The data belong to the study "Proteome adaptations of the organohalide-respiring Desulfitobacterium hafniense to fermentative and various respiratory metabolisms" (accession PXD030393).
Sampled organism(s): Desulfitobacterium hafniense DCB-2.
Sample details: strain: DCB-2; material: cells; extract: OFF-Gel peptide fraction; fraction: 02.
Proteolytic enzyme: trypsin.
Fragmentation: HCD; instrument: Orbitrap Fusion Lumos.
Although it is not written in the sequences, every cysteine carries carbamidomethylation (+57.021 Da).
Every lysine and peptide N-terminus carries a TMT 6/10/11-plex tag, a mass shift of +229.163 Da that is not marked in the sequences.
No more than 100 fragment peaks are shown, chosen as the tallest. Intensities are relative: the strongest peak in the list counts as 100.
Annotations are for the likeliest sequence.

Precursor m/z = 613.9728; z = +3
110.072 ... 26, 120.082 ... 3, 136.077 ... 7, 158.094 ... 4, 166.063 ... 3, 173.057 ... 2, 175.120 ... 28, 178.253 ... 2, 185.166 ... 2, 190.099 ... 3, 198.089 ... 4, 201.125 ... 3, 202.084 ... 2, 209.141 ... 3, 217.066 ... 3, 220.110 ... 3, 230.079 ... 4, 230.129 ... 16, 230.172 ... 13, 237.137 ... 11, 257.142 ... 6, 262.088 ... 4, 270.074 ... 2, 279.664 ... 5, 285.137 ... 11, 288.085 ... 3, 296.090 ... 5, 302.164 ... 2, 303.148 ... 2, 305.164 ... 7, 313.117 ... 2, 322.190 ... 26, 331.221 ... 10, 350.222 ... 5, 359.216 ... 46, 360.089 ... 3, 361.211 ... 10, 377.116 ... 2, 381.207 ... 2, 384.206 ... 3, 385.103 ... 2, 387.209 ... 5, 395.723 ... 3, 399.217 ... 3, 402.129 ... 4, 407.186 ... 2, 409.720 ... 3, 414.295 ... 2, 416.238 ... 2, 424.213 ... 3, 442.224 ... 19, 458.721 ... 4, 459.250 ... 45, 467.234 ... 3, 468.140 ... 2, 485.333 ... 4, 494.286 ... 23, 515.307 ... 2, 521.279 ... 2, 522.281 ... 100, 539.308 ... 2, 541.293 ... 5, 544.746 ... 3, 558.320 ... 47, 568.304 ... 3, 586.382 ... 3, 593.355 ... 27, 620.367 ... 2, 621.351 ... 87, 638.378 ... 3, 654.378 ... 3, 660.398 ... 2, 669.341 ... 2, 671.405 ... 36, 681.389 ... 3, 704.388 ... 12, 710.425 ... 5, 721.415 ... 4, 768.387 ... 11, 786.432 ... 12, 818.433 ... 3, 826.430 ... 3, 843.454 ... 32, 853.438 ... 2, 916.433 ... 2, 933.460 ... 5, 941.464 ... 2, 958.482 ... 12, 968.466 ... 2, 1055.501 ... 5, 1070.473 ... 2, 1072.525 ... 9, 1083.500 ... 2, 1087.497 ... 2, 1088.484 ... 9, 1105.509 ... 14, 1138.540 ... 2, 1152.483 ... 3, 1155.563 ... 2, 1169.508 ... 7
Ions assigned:
522.281	b2
621.351	b3
558.320	y4
359.216	b1
459.250	y3
671.405	y5
843.454	y7
175.120	y1
593.355	a3
322.190	y2
110.072	imm H
494.286	a2
442.224	y3-NH3
230.129	y3++
1105.509	b8-CH4SO
230.172	cleaved tag
958.482	y8
786.432	y6
704.388	b4-CH4SO
768.387	b4
285.137	int HF
237.137	int VH
331.221	a1
1072.525	y9
136.077	imm Y
305.164	y2-NH3
1169.508	b8
257.142	int HF-CO
1055.501	y9-NH3
933.460	b6-CH4SO
541.293	y4-NH3
350.222	int IVH
279.664	y4++
230.079	int ND
158.094	y1-NH3
262.088	int M(ox)N
402.129	int NDGD
1152.483	b8-NH3
384.206	int VHF
818.433	b5-CH4SO
288.085	int DGD
209.141	int VH-CO
826.430	y7-NH3
654.378	y5-NH3
120.082	imm F
377.116	int M(ox)ND
1155.563	y10-CH4SO
173.057	int DG
941.464	y8-NH3
202.084	int ND-CO
Match: EYVM(ox)NDGDIVHFR [near certain]
Modifications: oxidation on M4; Monoisotopic mass: 1838.8824 Da; Mass error: +7.7 ppm; Explained intensity: 84%; Bond coverage: 12 of 12; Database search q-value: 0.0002; Taxon: Desulfitobacterium hafniense; Precursor neutral mass: 1838.897 Da